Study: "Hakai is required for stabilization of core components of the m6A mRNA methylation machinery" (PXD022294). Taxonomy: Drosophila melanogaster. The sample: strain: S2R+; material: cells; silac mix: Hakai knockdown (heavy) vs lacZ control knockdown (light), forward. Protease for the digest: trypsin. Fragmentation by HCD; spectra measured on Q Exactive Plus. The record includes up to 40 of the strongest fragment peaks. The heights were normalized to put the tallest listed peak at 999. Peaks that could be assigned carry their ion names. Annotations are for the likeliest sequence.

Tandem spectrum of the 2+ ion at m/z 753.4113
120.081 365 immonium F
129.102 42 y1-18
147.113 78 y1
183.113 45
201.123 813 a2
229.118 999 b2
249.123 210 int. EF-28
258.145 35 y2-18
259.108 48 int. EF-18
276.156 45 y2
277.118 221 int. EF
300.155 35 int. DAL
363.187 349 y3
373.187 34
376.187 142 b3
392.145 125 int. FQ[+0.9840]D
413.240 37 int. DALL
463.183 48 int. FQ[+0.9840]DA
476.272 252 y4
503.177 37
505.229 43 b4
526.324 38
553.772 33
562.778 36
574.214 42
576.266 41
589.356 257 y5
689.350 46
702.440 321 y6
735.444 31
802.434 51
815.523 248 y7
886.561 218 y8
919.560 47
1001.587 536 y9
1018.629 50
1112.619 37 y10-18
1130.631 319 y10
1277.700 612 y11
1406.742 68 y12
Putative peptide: VEFQ[+0.9840]DALLLLSEK
How sure: 99%
Modifications: deamidation on Q4; Formula: C69H112N14O23; Precursor mass error: +3.7 ppm; Cleavages seen: 12 of 12; Protein match: Heat shock protein 60A (Hsp60A, O02649); Residues the ladder does not order: none